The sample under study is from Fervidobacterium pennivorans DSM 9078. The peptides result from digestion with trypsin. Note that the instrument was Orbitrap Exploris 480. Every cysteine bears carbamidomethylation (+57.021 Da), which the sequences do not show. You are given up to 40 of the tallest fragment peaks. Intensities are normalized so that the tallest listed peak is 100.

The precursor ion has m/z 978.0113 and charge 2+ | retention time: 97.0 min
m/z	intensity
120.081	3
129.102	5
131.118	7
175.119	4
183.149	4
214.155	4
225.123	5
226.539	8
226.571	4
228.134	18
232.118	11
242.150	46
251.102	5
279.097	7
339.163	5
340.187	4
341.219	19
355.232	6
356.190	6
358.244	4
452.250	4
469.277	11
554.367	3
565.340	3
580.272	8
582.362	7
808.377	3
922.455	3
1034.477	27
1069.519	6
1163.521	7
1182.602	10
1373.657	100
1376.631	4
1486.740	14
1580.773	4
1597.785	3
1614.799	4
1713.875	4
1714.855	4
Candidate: LQVQLPIEPELDEFER (99%)
Modifications: none
Bond coverage: 9 of 15
Protein: Tm0771-like C-terminal domain-containing protein (Ferpe_0211, H9UA19)
Position in protein: 128-143
Identified fragments: imm F = 120.081 | y1 = 175.119 | a2 = 214.155 | b2-NH3 = 225.123 | int. QV = 228.134 | b2 = 242.150 | int. PIE = 340.187 | b3 = 341.219 | int. QVQ = 356.190 | b4-NH3 = 452.250 | b4 = 469.277 | a5 = 554.367 | b5-NH3 = 565.340 | y4 = 580.272 | b5 = 582.362 | y6 = 808.377 | y8 = 1034.477 | y9 = 1163.521 | y11 = 1373.657 | y12 = 1486.740 | y13-NH3 = 1597.785 | y13 = 1614.799 | y14 = 1713.875